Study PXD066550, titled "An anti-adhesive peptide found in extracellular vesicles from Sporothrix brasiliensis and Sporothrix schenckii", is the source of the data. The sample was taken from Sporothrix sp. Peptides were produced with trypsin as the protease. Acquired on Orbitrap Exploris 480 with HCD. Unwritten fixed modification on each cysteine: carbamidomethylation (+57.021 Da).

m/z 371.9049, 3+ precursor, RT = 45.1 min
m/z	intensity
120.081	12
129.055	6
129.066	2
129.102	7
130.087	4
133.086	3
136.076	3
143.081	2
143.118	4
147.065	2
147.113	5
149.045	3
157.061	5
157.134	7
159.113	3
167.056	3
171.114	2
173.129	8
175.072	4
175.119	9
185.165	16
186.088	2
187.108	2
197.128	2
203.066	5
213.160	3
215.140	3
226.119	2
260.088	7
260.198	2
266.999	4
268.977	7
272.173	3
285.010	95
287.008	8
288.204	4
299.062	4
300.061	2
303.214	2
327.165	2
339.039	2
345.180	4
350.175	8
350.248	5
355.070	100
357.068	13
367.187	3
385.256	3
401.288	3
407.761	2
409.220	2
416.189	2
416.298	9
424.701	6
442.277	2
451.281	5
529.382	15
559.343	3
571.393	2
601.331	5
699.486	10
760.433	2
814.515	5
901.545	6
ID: LVSDGLIIRK [near certain, 99%]
Mods: none; Formula: C50H92N14O14; Theoretical neutral mass: 1112.6917 Da; Mass error: +1.0 ppm; Share of listed intensity explained: 20%; Backbone bonds with an ion: 7 of 9
Fragment assignments: 185.165 (a2) | 529.382 (y4) | 699.486 (y6) | 416.298 (y3) | 129.102 (y1-H2O) | 901.545 (y8) | 147.113 (y1) | 451.281 (y8^2) | 350.248 (y6^2) | 814.515 (y7) | 130.087 (y1-NH3) | 213.160 (b2) | 303.214 (y2) | 407.761 (y7^2)